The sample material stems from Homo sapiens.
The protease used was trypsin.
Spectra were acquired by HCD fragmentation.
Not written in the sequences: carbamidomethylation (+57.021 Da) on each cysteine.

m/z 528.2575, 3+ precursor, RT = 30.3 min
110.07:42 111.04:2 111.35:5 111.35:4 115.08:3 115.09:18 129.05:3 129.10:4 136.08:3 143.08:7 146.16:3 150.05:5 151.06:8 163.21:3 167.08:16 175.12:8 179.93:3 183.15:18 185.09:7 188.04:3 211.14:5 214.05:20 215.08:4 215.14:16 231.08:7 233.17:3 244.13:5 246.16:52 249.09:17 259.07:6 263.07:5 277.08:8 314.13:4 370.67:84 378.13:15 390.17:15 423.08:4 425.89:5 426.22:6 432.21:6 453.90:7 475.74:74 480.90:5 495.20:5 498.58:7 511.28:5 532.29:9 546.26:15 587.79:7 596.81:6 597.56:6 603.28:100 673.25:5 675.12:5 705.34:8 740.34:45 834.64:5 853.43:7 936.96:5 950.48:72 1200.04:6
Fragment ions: 175.12: y1, 246.16: y2, 546.26: y5, 603.28: y6, 740.34: y7, 370.67: y7 2+, 853.43: y8, 950.48: y9, 475.74: y9 2+, 532.29: y10 2+, 596.81: y11 2+, 480.90: y13 3+, 143.08: b2, 244.13: b3, 587.79: y11-H2O 2+, 115.09: a2, 183.15: int IP-CO, 211.14: int IP, 231.08: int TM(+15.99)-H2O, 249.09: int TM(+15.99), 259.07: int M(+15.99)E-H2O, 277.08: int M(+15.99)E, 378.13: int TM(+15.99)E, 390.17: int M(+15.99)EI, 110.07: immonium H
Top candidate: AATM(+15.99)EIPIHGNGEAR
Confidence in the match: 99%
Mods: oxidation on M4 | Monoisotopic mass: 1581.7569 Da | Explained intensity: 76% | From protein: Arfaptin-2 (ARFIP2, P53365) | Species: Homo sapiens | Stretches of unproven order: N11-E13